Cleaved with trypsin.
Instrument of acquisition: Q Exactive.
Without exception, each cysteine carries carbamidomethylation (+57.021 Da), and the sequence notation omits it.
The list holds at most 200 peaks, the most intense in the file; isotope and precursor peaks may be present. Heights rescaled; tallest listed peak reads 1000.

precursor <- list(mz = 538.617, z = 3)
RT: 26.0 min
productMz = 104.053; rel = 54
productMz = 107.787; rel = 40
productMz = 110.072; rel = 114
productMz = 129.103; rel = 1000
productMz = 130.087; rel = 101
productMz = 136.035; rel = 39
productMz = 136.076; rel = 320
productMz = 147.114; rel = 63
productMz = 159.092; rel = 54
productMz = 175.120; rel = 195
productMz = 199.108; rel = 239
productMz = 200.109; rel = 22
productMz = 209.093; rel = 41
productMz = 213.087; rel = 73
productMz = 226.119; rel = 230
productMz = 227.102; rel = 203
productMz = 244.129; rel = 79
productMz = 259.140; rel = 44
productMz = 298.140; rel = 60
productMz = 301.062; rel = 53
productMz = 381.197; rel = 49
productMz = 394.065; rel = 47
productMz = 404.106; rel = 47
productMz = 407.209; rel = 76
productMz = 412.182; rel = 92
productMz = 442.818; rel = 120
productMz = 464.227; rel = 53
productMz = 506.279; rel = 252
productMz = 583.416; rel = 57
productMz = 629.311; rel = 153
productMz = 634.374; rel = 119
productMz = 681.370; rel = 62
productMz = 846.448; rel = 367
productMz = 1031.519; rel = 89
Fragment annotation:
846.448 y7
506.279 y4
175.120 y1
629.311 y11²⁺
634.374 y5
412.182 internal-PEAN
1031.519 y9
407.209 y3
298.140 internal-PEA
104.053 immonium M
259.140 y2-NH3
Call: IDKPEANPDKVMTR (99%)
PTMs: none | Calculated mass: 1612.8243 Da | Share of listed intensity explained: 33% | Measured neutral mass: 1612.829 Da